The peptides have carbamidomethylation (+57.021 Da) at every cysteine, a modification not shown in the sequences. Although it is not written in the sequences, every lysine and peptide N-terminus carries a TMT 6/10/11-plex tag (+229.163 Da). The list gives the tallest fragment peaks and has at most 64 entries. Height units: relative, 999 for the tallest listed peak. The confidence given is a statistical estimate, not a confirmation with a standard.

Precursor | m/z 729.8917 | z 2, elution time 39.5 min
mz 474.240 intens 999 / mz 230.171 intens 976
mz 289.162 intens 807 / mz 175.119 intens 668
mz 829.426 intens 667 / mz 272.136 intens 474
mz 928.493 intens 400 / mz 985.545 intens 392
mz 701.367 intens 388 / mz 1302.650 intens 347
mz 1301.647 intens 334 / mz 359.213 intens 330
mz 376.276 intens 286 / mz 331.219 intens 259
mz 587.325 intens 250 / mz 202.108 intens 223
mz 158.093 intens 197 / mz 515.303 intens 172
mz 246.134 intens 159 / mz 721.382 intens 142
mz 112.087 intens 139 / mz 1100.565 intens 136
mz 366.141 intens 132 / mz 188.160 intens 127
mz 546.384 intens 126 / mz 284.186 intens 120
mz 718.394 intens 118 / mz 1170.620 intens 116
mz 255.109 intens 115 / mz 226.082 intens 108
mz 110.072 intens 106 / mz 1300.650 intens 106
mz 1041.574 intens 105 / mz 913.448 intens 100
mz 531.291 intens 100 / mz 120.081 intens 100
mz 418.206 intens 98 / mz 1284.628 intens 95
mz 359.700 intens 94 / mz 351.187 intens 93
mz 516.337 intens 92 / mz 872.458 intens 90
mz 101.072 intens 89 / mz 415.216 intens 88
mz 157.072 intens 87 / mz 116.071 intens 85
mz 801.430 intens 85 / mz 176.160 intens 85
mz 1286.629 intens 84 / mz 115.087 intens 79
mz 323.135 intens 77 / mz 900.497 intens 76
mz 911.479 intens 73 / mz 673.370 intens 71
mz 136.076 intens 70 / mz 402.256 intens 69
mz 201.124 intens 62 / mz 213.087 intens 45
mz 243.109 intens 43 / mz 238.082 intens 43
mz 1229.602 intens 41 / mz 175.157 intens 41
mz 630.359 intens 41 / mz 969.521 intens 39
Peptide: EDLNQVIENR (prob. 0.99)
Explained intensity: 66% | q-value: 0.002 | Protein: Sarcalumenin (Srl, Q7TQ48) | Protein positions: 315-324 | Species: Mus musculus | Cleavage: one end was not made by the enzyme | Stretches of unproven order: none
Labelled peaks:
- imm(Q), 101.072
- imm(R-17), 112.087
- y1-17, 158.093
- y1, 175.119
- cleaved tag, 230.171
- int NQ, 243.109
- y2-17, 272.136
- y2, 289.162
- a1, 331.219
- b1, 359.213
- y3, 418.206
- b2, 474.240
- y4, 531.291
- b3, 587.325
- y5, 630.359
- a4, 673.370
- b4, 701.367
- precursor-17^2, 721.382
- a5, 801.430
- b5, 829.426
- y7, 872.458
- a6, 900.497
- b6, 928.493
- y8, 985.545
- b7, 1041.574
- y9, 1100.565
- b8, 1170.620

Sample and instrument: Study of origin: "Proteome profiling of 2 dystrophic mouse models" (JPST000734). Derived from Mus musculus. Sample conditions: strain: C57BL/6 background; material: tibialis anterior muscle; health: mixed: healthy and Duchenne muscular dystrophy models; multiplexed genotypes: wild type, mdx, mdx52 (3 mice each); fraction: IEF fraction 18. Enzyme used for proteolysis: trypsin. Fragmentation: HCD; instrument: Q Exactive.